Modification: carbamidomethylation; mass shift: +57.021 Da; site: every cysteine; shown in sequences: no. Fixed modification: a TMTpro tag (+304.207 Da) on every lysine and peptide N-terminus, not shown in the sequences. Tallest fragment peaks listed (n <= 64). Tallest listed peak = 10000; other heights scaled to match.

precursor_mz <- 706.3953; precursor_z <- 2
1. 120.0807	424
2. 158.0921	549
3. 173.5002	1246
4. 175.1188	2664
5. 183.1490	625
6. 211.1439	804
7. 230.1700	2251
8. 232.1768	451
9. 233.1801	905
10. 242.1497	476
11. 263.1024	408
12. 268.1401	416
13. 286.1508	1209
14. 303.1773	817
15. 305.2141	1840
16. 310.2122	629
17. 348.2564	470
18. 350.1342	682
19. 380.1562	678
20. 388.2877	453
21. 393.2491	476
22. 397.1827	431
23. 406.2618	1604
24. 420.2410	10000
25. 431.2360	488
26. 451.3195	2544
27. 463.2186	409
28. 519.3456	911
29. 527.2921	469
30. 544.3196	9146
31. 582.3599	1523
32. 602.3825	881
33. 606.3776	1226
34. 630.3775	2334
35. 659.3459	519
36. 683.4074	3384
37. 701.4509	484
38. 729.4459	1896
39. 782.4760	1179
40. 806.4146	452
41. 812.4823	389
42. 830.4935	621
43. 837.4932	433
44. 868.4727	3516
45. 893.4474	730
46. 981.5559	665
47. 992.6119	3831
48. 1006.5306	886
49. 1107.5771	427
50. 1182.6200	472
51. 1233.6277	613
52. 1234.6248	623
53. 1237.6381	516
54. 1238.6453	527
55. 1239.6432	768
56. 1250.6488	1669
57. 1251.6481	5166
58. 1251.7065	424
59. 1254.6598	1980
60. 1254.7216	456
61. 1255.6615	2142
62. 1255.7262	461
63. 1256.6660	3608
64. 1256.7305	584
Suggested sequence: TLSFDLQQR - confident
Chemical formula: C56[13C]7H103N15[15N]2O19
Intensity explained: 32%
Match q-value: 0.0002
Protein match: N-terminal EF-hand calcium-binding protein 2 (Necab2, F1LQY6)
Position in protein: 269-277
Measured neutral mass: 1410.776 Da
Residues the ladder does not order: none
Assigned peaks: 175.1188 (y1); 303.1773 (y2); 431.2360 (y3); 544.3196 (y4); 659.3459 (y5); 806.4146 (y6); 893.4474 (y7); 1006.5306 (y8); 406.2618 (b1); 519.3456 (b2); 606.3776 (b3); 868.4727 (b5); 981.5559 (b6); 158.0921 (y1-NH3); 286.1508 (y2-NH3); 527.2921 (y4-NH3); 350.1342 (SFD internal); 463.2186 (LSFD internal); 120.0807 (imm F); 305.2141 (cleaved tag)

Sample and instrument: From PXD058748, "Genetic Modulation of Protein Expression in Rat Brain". The biological source of the sample is Rattus norvegicus. Digested with trypsin. Instrument: Orbitrap Fusion; fragmentation: HCD.